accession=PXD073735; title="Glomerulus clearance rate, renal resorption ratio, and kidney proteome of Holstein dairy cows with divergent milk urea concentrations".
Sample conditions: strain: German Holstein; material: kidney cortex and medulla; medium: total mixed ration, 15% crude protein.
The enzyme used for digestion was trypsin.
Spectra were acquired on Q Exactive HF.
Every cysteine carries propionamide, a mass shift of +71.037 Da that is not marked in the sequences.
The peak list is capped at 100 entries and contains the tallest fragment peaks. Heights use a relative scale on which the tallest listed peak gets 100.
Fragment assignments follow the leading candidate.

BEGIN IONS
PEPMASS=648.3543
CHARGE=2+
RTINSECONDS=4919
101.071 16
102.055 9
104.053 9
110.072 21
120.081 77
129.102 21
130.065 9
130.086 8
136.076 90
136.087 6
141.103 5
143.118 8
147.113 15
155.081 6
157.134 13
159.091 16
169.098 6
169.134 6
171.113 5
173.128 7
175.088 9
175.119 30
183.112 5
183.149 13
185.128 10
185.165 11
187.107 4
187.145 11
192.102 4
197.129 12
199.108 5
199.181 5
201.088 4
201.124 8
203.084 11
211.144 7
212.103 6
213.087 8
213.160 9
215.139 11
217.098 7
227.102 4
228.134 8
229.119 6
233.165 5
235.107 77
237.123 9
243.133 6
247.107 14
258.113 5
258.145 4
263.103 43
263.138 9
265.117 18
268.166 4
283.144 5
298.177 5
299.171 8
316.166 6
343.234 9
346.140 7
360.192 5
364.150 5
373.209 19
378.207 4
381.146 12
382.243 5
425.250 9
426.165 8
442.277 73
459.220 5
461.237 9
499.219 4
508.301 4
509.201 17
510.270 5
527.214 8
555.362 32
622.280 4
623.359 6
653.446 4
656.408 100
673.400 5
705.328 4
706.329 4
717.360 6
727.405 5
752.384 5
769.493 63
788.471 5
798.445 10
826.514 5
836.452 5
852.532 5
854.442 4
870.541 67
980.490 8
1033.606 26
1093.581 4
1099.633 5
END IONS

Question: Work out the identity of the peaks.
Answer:
y1	175.119
y4	442.277
y5	555.362
y6	656.408
y7	769.493
y8	870.541
y9	1033.606
b2	263.103
b3	426.165
b4	527.214
y4-NH3	425.250
y8-H2O	852.532
y9-H2O^2+	508.301
b4-H2O	509.201
a2	235.107
a4	499.219
internal LG-CO	143.118
internal LG	171.113
internal LP-CO	183.149
internal TL-CO	187.145
internal TL-H2O	197.129
internal LP	211.144
internal TL	215.139
internal YT-CO	237.123
internal YT-H2O	247.107
internal YT	265.117
internal PLG	268.166
imm(F)	120.081
imm(Y)	136.076

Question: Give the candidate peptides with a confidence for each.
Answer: N[Deamidated]FYTLTLPLGR (98%)

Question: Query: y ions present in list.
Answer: y1, y4, y5, y6, y7, y8 and y9.

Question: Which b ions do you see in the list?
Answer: b2, b3 and b4.